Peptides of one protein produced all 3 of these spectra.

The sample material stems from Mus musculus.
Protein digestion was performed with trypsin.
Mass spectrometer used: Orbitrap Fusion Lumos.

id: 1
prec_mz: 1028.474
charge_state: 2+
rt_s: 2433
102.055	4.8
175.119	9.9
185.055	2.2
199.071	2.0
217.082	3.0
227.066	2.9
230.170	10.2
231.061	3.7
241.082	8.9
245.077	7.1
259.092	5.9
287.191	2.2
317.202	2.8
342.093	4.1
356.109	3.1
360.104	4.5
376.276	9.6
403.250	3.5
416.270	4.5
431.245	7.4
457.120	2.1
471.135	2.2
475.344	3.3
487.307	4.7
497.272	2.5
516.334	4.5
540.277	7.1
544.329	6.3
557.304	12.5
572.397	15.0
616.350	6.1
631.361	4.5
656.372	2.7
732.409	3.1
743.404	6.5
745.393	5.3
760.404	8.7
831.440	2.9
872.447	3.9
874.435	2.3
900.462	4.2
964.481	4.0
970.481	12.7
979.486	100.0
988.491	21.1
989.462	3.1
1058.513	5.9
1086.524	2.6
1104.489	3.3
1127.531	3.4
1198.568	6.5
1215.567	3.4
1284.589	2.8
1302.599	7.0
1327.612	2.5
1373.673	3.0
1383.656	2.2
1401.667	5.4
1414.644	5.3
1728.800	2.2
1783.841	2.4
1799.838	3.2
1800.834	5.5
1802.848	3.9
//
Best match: [TMT6plex]-GGSISEAS[Phospho]GEESVPLGDR (prob. 0.99)
Assigned peaks: 979.486 is p-98(2+), 557.304 is y5, 230.170 is whole tag, 175.119 is y1, 241.082 is int. EE-18, 760.404 is b6, 431.245 is b3, 540.277 is y5-17, 1302.599 is b12-98, 743.404 is y7, 1198.568 is y12-98, 544.329 is b4, 1058.513 is y10, 259.092 is int. EE, 1401.667 is b13-98, 1414.644 is y14-98, 102.055 is immonium E, 516.334 is a4, 631.361 is b5, 900.462 is b8-98, 872.447 is y8, 403.250 is a3, 1215.567 is b11-98, 1127.531 is y11-98, 732.409 is a6, 217.082 is int. SE, 831.440 is b7, 656.372 is y6, 1086.524 is b10-98, 1327.612 is y13-98, 1783.841 is b17-98, 287.191 is b1, 199.071 is int. SE-18

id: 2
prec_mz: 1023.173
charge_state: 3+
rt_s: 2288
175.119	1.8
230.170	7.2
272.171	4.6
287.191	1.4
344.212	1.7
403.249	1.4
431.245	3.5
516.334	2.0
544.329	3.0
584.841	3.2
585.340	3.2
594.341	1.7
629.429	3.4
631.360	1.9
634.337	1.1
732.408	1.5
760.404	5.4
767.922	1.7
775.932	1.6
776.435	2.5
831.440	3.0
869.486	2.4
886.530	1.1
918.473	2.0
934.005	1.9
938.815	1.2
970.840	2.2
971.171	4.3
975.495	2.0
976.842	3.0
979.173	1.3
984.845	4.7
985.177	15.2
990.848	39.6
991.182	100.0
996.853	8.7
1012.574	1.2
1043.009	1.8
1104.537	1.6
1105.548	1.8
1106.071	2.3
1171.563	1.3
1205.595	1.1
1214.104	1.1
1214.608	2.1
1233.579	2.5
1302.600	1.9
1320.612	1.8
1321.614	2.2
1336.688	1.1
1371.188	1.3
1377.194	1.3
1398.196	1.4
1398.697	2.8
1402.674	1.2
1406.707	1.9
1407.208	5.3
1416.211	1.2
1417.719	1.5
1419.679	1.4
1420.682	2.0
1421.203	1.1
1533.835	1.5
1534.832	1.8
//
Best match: [TMT6plex]-GGSISEASGEESVPLGDRGS[Phospho]QEK[TMT6plex]PR (prob. 0.99)
Assigned peaks: 230.170 is whole tag, 760.404 is b6, 272.171 is y2, 431.245 is b3, 629.429 is y3, 585.340 is y8-98(2+)+i, 584.841 is y8-98(2+), 544.329 is b4, 831.440 is b7, 1233.579 is b11, 776.435 is y12-98(2+)+i, 1321.614 is b12+i, 1420.682 is y10-18, 975.495 is b9, 516.334 is a4, 918.473 is b8, 631.360 is b5, 1302.600 is b12-18, 1320.612 is b12, 175.119 is y1, 1105.548 is b10+i, 344.212 is b2, 775.932 is y12-98(2+), 1104.537 is b10, 732.408 is a6, 1419.679 is b13, 403.249 is a3, 287.191 is b1, 1012.574 is y7-98, 886.530 is y5

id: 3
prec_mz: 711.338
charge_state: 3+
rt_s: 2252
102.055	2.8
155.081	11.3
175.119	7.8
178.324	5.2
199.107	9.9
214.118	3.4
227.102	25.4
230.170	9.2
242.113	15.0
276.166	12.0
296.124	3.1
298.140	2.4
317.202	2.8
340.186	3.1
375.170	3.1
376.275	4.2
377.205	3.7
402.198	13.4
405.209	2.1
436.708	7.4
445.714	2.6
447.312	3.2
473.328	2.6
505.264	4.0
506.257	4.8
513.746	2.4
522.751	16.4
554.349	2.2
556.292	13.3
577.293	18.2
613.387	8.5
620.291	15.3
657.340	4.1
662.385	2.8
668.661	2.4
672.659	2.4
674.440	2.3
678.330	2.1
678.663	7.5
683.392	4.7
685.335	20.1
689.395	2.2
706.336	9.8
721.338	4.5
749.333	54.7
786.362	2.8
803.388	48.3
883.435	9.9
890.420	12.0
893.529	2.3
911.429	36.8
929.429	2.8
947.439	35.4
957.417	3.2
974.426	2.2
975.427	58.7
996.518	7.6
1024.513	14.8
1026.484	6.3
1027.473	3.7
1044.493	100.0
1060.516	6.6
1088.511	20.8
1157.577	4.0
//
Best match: [TMT6plex]-M[Oxidation]QDEPELPGSPEATETR (prob. 0.99)
Assigned peaks: 1044.493 is y10, 975.427 is b6, 749.333 is b4, 803.388 is y7, 911.429 is b6-64, 947.439 is y9, 227.102 is int. EP, 1088.511 is b7, 685.335 is b4-64, 577.293 is y5, 522.751 is y10(2+), 620.291 is b3, 242.113 is int. PGS, 1024.513 is b7-64, 402.198 is y7(2+), 556.292 is b3-64, 276.166 is y2, 890.420 is y8, 155.081 is int. PG, 199.107 is int. EP-28, 706.336 is y6, 230.170 is whole tag, 175.119 is y1, 436.708 is y8-18(2+), 1060.516 is a7, 1026.484 is y10-18, 506.257 is y4, 721.338 is a4, 505.264 is b2, 1157.577 is y11, 1027.473 is y10-17, 377.205 is b1, 957.417 is b6-18, 340.186 is int. PEL, 786.362 is y7-17, 102.055 is immonium E, 929.429 is y9-18, 445.714 is y8(2+), 513.746 is y10-18(2+), 298.140 is int. PEA, 405.209 is y3

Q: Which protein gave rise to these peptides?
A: Junctional sarcoplasmic reticulum protein 1 (Jsrp1, Q3MI48).

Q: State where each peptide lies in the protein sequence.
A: MQDEPELPGSPEATETR (201-217), GGSISEASGEESVPLGDR (221-238), GGSISEASGEESVPLGDRGSQEKPR (221-245).

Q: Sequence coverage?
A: Together they cover 42 out of 332 residues (13%).